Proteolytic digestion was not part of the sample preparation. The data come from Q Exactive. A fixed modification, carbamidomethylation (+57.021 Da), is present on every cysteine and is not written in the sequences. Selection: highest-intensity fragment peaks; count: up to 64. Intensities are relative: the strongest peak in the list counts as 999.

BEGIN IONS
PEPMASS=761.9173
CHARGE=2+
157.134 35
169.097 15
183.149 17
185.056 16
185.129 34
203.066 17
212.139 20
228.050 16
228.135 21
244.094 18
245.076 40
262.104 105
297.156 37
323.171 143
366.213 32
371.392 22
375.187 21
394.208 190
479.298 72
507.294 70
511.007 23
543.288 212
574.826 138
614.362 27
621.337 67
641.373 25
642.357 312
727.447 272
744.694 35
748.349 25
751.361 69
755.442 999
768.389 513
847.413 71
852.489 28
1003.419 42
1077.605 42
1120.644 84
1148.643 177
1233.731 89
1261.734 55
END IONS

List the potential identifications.
  GRITDVIPPQAINE | 99%

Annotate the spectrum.
ion	m/z
b(7)+	755.44
y(7)+	768.39
b(6)+	642.36
a(7)+	727.45
b(5)+	543.29
internal PPQA	394.21
b(11)+	1148.64
internal PPQ	323.17
b(11)++	574.83
y(2)+	262.10
a(12)+	1233.73
a(11)+	1120.64
internal PPQAI	507.29
y(7)-NH3+	751.36
internal PPQAIN	621.34
b(12)+	1261.73
b(10)+	1077.61
y(2)-NH3+	245.08
internal PQA	297.16
internal AI-CO	157.13
internal AI	185.13
b(8)+	852.49
a(6)+	614.36
internal IN	228.14
y(3)+	375.19
y(2)-H2O+	244.09

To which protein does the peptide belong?
Antithrombin-III (SERPINC1, P41361, Bos taurus), residues 229 to 242.

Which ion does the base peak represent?
The m/z 755.442 peak is b(7)+, meaning the first 7 residues (GRITDVI), charge 1+.

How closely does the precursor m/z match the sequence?
With a calculated m/z of 761.9148, the error comes to +3.2 ppm.

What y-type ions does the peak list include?
y2, y3 and y7.